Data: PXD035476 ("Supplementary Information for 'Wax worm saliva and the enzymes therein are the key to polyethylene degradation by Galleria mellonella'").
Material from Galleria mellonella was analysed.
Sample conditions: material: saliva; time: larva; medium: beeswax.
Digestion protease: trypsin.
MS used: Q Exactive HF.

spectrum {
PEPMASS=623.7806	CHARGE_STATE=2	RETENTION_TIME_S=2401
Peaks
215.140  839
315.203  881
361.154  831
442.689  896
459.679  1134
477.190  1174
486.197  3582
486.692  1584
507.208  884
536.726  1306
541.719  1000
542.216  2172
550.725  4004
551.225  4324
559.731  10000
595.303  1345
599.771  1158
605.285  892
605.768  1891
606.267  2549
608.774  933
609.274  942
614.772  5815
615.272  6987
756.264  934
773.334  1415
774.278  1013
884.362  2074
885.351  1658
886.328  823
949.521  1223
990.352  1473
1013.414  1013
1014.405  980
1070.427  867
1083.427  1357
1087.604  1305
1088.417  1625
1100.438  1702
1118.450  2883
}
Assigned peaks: none made
Match: not identified
Observed mass: 1245.547 Da